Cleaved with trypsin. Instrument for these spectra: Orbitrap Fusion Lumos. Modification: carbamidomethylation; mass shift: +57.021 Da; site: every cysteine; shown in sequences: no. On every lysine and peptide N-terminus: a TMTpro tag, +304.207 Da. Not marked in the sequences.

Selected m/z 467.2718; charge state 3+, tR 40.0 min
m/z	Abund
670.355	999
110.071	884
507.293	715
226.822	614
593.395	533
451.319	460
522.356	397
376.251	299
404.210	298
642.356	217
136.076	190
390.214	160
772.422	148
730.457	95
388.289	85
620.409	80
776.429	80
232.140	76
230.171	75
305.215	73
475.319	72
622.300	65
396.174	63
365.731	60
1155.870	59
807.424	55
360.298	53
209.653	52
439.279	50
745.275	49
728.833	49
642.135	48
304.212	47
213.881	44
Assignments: 451.319 y1, 522.356 y2, 593.395 y3, 730.457 y4, 365.731 y4++, 376.251 b1, 507.293 b2, 670.355 b3, 404.210 b4++, 642.356 a3, 110.071 Imm-H, 136.076 Imm-Y, 305.215 intact tag
Putative peptide: AMYHAAK (almost certain, 99%)
Modifications: only the fixed ones
Calculated monoisotopic mass: 1398.7939 Da
Precursor error: -0.2 ppm
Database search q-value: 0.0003